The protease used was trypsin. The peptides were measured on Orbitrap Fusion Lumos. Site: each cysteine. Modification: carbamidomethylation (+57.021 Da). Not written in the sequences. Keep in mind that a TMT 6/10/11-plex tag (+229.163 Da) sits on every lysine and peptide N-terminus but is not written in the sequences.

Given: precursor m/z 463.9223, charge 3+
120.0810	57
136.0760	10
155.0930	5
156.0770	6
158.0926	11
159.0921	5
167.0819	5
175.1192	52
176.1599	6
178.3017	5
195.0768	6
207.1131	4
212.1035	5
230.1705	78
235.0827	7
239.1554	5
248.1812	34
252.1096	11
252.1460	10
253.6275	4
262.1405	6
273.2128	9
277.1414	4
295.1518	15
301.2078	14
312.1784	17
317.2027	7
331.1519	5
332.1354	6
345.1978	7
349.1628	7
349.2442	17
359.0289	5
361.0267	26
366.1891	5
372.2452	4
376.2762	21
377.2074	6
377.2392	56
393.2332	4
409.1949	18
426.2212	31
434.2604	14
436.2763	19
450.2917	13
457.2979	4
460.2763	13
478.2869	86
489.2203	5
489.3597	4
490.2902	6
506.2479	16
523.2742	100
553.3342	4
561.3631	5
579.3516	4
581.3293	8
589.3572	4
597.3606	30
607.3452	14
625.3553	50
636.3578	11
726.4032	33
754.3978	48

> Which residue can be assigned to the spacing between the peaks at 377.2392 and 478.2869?
The spacing of 101.0477 matches threonine (T), whose residue mass is 101.0477.

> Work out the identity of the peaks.
* 120.0810 = immonium F
* 158.0926 = y1-NH3
* 175.1192 = y1
* 212.1035 = int PN
* 230.1705 = whole tag
* 252.1096 = int NH
* 253.6275 = y4-NH3²⁺
* 262.1405 = y4²⁺
* 295.1518 = y2-NH3
* 312.1784 = y2
* 349.1628 = int PNH
* 349.2442 = a1
* 377.2392 = b1
* 409.1949 = y3-NH3
* 426.2212 = y3
* 450.2917 = a2
* 460.2763 = b2-H2O
* 478.2869 = b2
* 506.2479 = y4-NH3
* 523.2742 = y4
* 597.3606 = a3
* 607.3452 = b3-H2O
* 625.3553 = b3
* 636.3578 = y5
* 726.4032 = a4
* 754.3978 = b4

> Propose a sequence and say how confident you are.
FTFELPNHR (99%)